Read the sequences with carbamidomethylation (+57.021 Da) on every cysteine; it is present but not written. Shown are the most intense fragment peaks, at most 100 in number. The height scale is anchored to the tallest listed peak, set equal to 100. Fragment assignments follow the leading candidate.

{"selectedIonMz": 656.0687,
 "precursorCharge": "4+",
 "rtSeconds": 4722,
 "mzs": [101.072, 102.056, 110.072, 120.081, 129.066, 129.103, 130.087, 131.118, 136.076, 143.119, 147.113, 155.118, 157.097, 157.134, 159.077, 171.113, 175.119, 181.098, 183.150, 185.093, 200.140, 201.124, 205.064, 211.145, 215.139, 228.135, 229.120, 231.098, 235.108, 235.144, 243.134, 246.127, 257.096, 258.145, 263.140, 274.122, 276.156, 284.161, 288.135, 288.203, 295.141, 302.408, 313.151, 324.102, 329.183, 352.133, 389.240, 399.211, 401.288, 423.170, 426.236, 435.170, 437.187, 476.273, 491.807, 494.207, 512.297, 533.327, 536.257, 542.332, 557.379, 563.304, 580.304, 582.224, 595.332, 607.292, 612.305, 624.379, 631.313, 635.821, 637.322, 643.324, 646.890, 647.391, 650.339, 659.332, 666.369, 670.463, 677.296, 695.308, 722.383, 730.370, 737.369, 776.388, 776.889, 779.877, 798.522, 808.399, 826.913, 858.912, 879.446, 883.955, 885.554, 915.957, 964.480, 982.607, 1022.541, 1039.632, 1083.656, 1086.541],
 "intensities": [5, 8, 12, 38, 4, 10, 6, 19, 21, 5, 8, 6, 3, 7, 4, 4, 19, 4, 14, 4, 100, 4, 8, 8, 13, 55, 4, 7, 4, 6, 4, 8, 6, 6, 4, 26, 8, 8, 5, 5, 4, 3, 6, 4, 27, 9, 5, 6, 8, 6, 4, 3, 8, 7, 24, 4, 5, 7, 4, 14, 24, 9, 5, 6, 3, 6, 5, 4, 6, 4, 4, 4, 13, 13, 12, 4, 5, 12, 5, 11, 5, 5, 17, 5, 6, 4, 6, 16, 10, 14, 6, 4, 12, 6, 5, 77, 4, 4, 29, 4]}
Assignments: y1 (175.119) | y3 (399.211) | y4 (512.297) | y5 (659.332) | y6 (730.370) | y9 (1086.541) | y10²⁺ (612.305) | y13²⁺ (779.877) | y15²⁺ (858.912) | b2 (205.064) | b3 (352.133) | b5 (582.224) | b6 (695.308) | y5-CH4SO (595.332) | y6-CH4SO (666.369) | y9-CH4SO (1022.541) | y10-CH4SO²⁺ (580.304) | y15-CH4SO²⁺ (826.913) | b3-CH4SO (288.135) | b4-H2O (435.170) | b6-CH4SO (631.313) | b6-H2O (677.296) | imm. Q (101.072) | imm. E (102.056) | imm. H (110.072) | imm. F (120.081)
Leading candidate: M(ox)GFTELPLTGSTFHDQIAM(ox)LSHR (confident, 99%)
PTMs: oxidation on M1 and oxidation on M19 | Precursor mass error: +1.6 ppm | Intensity explained: 20% | Backbone bonds with an ion: 13 of 22 | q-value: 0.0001 | Observed mass: 2620.246 Da | Order taken from the database: M1-G2, T4-E5, P7-L8, T9-G10, S11-F13, D15-I17, S21-H22

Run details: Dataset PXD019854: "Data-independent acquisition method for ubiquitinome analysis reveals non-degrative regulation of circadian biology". The sample was prepared from Homo sapiens. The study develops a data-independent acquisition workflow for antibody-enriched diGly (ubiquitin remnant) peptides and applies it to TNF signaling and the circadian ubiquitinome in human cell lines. Lysis in SDC buffer, reduction/alkylation, trypsin/LysC digestion; basic reversed-phase fractionation into 96 fractions concatenated into pools; K-ε-GG antibody diGly enrichment; nanoLC (50 cm C18) on Q Exactive HF-X, DDA Top12 HCD for library. Recorded for this sample: strain: U2OS; material: cells; treatment: MG132 (proteasome inhibitor); dose: 10 µM; time: 4 h; medium: DMEM with 10% fetal bovine serum; extract: diGly (K-ε-GG) antibody enrichment; fraction: pool P1. Protease for the digest: trypsin. Fragmentation technique: HCD.